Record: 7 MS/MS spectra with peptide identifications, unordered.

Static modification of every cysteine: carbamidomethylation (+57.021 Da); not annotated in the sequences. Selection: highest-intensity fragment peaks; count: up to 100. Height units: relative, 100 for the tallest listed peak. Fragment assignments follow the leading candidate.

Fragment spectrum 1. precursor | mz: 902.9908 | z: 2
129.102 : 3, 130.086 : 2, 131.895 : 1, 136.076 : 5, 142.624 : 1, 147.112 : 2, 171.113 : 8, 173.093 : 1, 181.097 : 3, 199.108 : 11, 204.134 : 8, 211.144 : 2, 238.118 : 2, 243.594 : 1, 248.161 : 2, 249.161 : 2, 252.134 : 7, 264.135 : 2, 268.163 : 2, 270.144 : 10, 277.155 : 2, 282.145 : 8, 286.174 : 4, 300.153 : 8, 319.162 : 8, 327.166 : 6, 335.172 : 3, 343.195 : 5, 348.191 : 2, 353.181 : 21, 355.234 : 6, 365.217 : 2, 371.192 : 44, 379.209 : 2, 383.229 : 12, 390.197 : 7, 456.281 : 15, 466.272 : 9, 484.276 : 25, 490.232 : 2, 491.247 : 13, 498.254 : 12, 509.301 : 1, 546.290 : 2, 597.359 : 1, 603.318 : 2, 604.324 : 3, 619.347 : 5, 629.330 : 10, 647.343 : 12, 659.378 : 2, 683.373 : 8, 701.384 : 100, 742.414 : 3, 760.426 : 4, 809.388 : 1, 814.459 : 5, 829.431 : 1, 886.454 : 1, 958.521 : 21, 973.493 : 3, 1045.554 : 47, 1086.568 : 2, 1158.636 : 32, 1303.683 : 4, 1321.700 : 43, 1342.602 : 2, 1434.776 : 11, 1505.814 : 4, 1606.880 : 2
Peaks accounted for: 147.112 -> y1; 204.134 -> y2; 319.162 -> y3; 390.197 -> y4; 491.247 -> y5; 604.324 -> y6; 701.384 -> y7; 814.459 -> y8; 958.521 -> y10; 1045.554 -> y11; 1158.636 -> y12; 1321.700 -> y13; 1434.776 -> y14; 1505.814 -> y15; 1606.880 -> y16; 199.108 -> b2; 300.153 -> b3; 371.192 -> b4; 484.276 -> b5; 647.343 -> b6; 760.426 -> b7; 129.102 -> y1-H2O; 130.086 -> y1-NH3; 683.373 -> y7-H2O; 1303.683 -> y13-H2O; 181.097 -> b2-H2O; 282.145 -> b3-H2O; 353.181 -> b4-H2O; 466.272 -> b5-H2O; 629.330 -> b6-H2O; 742.414 -> b7-H2O; 886.454 -> b9-H2O; 973.493 -> b10-H2O; 1086.568 -> b11-H2O; 171.113 -> a2; 343.195 -> a4; 456.281 -> a5; 619.347 -> a6; 173.093 -> int(TA); 211.144 -> int(IP); 249.161 -> int(IY-CO); 252.134 -> int(PTA-H2O); 268.163 -> int(TAI-H2O); 270.144 -> int(PTA); 277.155 -> int(IY); 286.174 -> int(TAI); 348.191 -> int(AIY); 383.229 -> int(PTAI); 498.254 -> int(PLTAD); 546.290 -> int(PTAIY); 659.378 -> int(PTAIYL); 136.076 -> imm(Y)
Hits: {"TPTAIYLSGSIPLTADGK": "99%"}
Formula: C81H133N19O27 | Calculated monoisotopic mass: 1803.9618 Da | Mass error: +2.9 ppm | Matched intensity: 93% | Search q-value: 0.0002

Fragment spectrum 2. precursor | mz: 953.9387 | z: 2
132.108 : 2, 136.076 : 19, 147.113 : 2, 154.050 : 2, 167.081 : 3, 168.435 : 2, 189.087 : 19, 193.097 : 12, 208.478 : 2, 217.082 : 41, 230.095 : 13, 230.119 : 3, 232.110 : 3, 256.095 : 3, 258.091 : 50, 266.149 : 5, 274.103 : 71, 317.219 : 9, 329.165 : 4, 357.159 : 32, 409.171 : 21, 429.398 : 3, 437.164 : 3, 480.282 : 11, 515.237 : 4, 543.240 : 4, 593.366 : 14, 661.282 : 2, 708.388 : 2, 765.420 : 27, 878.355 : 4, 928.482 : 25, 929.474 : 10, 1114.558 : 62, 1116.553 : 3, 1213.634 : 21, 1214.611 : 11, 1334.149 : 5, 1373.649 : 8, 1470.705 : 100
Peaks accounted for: 147.113 -> y1; 317.219 -> y3; 480.282 -> y4; 593.366 -> y5; 708.388 -> y6; 765.420 -> y7; 928.482 -> y8; 1114.558 -> y9; 1213.634 -> y10; 1373.649 -> y11; 1470.705 -> y12; 217.082 -> b2; 274.103 -> b3; 437.164 -> b4; 256.095 -> b3-H2O; 189.087 -> a2; 409.171 -> a4; 230.095 -> int(PC-CO); 258.091 -> int(PC); 357.159 -> int(PCV); 543.240 -> int(PCVW); 136.076 -> imm(Y)
Hits: {"SEGYPCVWYGDLYGIK": "99%"}
Formula: C89H123N19O26S | Calculated monoisotopic mass: 1905.8607 Da | Mass error: +1.1 ppm | Matched intensity: 87% | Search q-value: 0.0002

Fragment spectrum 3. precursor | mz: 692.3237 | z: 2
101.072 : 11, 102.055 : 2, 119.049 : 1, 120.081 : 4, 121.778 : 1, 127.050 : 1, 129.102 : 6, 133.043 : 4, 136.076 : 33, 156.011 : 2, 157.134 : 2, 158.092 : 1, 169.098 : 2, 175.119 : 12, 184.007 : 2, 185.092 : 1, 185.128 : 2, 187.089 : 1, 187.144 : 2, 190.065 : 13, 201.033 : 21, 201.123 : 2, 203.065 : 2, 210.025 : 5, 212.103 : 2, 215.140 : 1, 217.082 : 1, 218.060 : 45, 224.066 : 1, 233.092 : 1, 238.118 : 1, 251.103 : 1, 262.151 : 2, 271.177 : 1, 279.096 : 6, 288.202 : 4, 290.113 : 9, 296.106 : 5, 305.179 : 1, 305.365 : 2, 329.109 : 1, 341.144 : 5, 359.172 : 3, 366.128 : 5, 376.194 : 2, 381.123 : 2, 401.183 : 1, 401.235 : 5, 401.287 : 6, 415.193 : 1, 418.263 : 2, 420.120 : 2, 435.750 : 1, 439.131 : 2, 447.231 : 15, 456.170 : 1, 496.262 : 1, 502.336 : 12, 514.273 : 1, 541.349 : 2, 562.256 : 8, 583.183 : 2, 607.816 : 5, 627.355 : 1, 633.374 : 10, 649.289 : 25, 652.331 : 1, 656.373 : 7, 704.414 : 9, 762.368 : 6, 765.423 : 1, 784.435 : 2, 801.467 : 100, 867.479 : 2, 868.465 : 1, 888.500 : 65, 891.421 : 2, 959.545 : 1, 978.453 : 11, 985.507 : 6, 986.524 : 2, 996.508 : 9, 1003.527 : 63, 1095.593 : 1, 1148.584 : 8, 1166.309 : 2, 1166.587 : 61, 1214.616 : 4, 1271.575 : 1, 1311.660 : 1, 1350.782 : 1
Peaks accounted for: 175.119 -> y1; 288.202 -> y2; 401.287 -> y3; 502.336 -> y4; 633.374 -> y5; 704.414 -> y6; 801.467 -> y7; 401.235 -> y7^2; 888.500 -> y8; 1003.527 -> y9; 1166.587 -> y10; 218.060 -> b2; 381.123 -> b3; 583.183 -> b5; 158.092 -> y1-NH3; 271.177 -> y2-NH3; 784.435 -> y7-NH3; 435.750 -> y8-H2O^2; 985.507 -> y9-H2O; 1148.584 -> y10-H2O; 190.065 -> a2; 169.098 -> int(PA); 185.092 -> int(SP); 187.144 -> int(TL-CO); 203.065 -> int(DS); 215.140 -> int(TL); 251.103 -> int(YD-CO); 279.096 -> int(YD); 366.128 -> int(YDS); 401.183 -> int(PAMT); 439.131 -> int(CYD); 514.273 -> int(PAMTL); 627.355 -> int(PAMTLL); 133.043 -> imm(C(cam)); 136.076 -> imm(Y)
Hits: {"GCYDSPAMTLLR": "99%"}
Formula: C58H94N16O19S2 | Calculated monoisotopic mass: 1382.6323 Da | Mass error: +0.4 ppm | Matched intensity: 69% | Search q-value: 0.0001

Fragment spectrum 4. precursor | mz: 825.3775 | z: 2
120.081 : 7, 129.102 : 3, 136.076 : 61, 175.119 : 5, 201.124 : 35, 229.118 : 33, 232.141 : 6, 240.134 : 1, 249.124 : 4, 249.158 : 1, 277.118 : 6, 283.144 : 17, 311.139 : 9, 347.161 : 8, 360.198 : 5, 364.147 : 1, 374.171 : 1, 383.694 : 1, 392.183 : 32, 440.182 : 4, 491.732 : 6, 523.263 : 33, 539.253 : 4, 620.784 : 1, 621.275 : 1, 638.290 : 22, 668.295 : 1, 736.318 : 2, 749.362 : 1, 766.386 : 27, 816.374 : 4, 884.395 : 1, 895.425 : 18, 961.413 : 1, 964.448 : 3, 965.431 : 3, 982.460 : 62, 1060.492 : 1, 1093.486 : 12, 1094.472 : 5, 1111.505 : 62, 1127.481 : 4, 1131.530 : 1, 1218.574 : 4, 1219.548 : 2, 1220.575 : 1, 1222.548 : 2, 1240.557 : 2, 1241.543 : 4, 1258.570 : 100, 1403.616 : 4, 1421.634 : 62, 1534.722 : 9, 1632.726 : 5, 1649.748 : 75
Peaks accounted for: 175.119 -> y1; 232.141 -> y2; 360.198 -> y3; 523.263 -> y4; 638.290 -> y5; 766.386 -> y6; 383.694 -> y6^2; 895.425 -> y7; 982.460 -> y8; 491.732 -> y8^2; 1111.505 -> y9; 1258.570 -> y10; 1421.634 -> y11; 1534.722 -> y12; 229.118 -> b2; 392.183 -> b3; 539.253 -> b4; 668.295 -> b5; 1127.481 -> b9; 749.362 -> y6-NH3; 964.448 -> y8-H2O; 965.431 -> y8-NH3; 1093.486 -> y9-H2O; 1094.472 -> y9-NH3; 1240.557 -> y10-H2O; 1241.543 -> y10-NH3; 620.784 -> y10-H2O^2; 1403.616 -> y11-H2O; 374.171 -> b3-H2O; 201.124 -> a2; 816.374 -> prec-H2O^2; 1649.748 -> prec; 249.124 -> int(FE-CO); 277.118 -> int(FE); 283.144 -> int(YF-CO); 311.139 -> int(YF); 440.182 -> int(YFE); 120.081 -> imm(F); 136.076 -> imm(Y)
Hits: {"DLYFESEKDYQGR": "99%"}
Formula: C73H104N18O26 | Calculated monoisotopic mass: 1648.7369 Da | Mass error: +2.1 ppm | Matched intensity: 95% | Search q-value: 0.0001

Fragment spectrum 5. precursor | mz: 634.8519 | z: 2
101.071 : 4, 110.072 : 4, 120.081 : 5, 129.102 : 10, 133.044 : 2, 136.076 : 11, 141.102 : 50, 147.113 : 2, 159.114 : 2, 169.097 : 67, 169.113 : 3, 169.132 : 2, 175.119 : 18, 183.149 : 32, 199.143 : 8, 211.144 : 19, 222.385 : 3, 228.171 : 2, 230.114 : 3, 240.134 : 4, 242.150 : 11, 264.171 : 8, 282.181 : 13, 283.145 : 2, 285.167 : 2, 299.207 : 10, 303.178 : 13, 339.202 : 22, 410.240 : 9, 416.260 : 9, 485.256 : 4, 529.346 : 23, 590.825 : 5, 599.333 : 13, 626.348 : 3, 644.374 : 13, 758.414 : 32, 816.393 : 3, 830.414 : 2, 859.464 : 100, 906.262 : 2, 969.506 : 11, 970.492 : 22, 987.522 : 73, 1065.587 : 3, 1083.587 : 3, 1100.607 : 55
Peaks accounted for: 175.119 -> y1; 303.178 -> y2; 416.260 -> y3; 529.346 -> y4; 644.374 -> y5; 758.414 -> y6; 859.464 -> y7; 987.522 -> y8; 1100.607 -> y9; 599.333 -> y10^2; 169.097 -> b2; 282.181 -> b3; 410.240 -> b4; 285.167 -> y2-H2O; 969.506 -> y8-H2O; 970.492 -> y8-NH3; 485.256 -> y8-H2O^2; 1083.587 -> y9-NH3; 590.825 -> y10-NH3^2; 264.171 -> b3-H2O; 141.102 -> a2; 183.149 -> int(PL-CO); 211.144 -> int(PL); 230.114 -> int(QT); 242.150 -> int(LQ); 339.202 -> int(PLQ); 101.071 -> imm(Q)
Hits: {"APLQTNDLLQR": "99%"}
Formula: C54H93N17O18 | Calculated monoisotopic mass: 1267.6884 Da | Mass error: +0.6 ppm | Matched intensity: 88% | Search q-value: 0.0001

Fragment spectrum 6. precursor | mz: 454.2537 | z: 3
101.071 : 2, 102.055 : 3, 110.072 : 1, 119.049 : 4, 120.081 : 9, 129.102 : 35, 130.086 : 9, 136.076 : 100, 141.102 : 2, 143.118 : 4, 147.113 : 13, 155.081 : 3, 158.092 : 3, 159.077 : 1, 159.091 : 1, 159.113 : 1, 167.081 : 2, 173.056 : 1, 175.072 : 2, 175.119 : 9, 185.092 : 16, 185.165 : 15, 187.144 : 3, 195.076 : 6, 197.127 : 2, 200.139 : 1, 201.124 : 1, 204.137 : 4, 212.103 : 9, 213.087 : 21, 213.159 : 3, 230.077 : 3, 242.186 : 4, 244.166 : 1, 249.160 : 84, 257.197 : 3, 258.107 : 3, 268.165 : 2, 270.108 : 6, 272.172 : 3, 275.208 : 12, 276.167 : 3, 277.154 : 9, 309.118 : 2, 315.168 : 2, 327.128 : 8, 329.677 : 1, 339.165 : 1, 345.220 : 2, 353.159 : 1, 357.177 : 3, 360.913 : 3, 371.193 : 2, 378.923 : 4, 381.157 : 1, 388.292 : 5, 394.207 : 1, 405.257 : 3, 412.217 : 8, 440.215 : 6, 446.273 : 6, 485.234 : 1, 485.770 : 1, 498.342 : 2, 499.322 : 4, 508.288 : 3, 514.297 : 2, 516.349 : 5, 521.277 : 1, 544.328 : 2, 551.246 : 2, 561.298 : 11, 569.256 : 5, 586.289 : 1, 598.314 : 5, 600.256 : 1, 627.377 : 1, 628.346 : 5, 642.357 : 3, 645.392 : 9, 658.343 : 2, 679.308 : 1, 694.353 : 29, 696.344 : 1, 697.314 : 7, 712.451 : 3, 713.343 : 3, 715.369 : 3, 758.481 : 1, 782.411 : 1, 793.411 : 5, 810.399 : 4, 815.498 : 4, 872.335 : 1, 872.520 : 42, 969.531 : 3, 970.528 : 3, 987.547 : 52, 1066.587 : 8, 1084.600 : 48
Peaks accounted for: 147.113 -> y1; 275.208 -> y2; 388.292 -> y3; 516.349 -> y4; 645.392 -> y5; 758.481 -> y6; 815.498 -> y7; 872.520 -> y8; 987.547 -> y9; 1084.600 -> y10; 277.154 -> b2; 129.102 -> y1-H2O; 130.086 -> y1-NH3; 257.197 -> y2-H2O; 498.342 -> y4-H2O; 499.322 -> y4-NH3; 627.377 -> y5-H2O; 969.531 -> y9-H2O; 970.528 -> y9-NH3; 1066.587 -> y10-H2O; 249.160 -> a2; 173.056 -> int(DG); 185.092 -> int(PD-CO); 213.087 -> int(PD); 230.077 -> int(DGG); 242.186 -> int(LK); 258.107 -> int(EQ); 270.108 -> int(PDG); 327.128 -> int(PDGG); 357.177 -> int(GGLE); 371.193 -> int(LEQ); 440.215 -> int(PDGGL); 569.256 -> int(PDGGLE); 101.071 -> imm(Q); 102.055 -> imm(E); 136.076 -> imm(Y)
Hits: {"YIPDGGLEQLKK": "99%"}
Formula: C62H101N15O19 | Calculated monoisotopic mass: 1359.7398 Da | Mass error: -0.4 ppm | Matched intensity: 70% | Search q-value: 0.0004

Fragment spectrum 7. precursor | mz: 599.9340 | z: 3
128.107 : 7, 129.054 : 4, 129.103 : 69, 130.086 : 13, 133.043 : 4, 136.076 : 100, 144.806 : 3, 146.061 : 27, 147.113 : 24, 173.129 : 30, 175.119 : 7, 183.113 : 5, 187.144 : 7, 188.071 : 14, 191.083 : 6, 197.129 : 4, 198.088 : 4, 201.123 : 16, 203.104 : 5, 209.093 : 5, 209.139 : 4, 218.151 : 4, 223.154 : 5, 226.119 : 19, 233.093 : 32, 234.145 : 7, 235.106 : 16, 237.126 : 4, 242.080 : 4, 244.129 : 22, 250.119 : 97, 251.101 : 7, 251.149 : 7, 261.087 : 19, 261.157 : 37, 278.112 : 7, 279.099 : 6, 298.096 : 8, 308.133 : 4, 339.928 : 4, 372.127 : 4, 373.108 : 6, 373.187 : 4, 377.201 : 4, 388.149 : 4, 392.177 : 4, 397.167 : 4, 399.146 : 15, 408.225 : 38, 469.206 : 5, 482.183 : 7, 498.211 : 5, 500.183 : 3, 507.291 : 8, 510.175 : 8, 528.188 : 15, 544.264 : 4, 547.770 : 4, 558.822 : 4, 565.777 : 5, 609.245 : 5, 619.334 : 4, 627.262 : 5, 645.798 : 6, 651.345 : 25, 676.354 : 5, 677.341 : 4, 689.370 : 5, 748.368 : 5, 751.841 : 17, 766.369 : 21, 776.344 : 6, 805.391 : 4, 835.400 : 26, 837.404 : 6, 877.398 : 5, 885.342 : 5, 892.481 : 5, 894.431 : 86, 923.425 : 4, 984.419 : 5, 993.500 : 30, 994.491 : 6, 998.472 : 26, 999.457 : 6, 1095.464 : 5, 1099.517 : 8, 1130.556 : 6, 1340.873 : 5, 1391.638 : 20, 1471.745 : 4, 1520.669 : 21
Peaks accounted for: 147.113 -> y1; 261.157 -> y2; 408.225 -> y3; 507.291 -> y4; 651.345 -> y6; 766.369 -> y7; 837.404 -> y8; 894.431 -> y9; 993.500 -> y10; 1130.556 -> y11; 565.777 -> y11^2; 645.798 -> y12^2; 1391.638 -> y13; 1520.669 -> y14; 278.112 -> b2; 129.103 -> y1-H2O; 130.086 -> y1-NH3; 244.129 -> y2-NH3; 748.368 -> y7-H2O; 877.398 -> y9-NH3; 751.841 -> y14-H2O^2; 261.087 -> b2-NH3; 250.119 -> a2; 298.096 -> int(CH); 397.167 -> int(CHV); 399.146 -> int(TCH); 498.211 -> int(TCHV); 528.188 -> int(ETCH); 133.043 -> imm(C(cam)); 136.076 -> imm(Y)
Hits: {"NYETCHVGADGSVFNK": "99%"}
Formula: C76H112N22O27S | Calculated monoisotopic mass: 1796.7788 Da | Mass error: +0.8 ppm | Matched intensity: 61% | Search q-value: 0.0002

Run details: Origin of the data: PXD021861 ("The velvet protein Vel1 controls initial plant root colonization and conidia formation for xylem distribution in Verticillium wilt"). Organism: Verticillium dahliae JR2. Enzyme used for proteolysis: trypsin. Measured on Q Exactive HF. These are deconvoluted peaks, so an ion of higher charge, the precursor included, can appear at its 1+ m/z.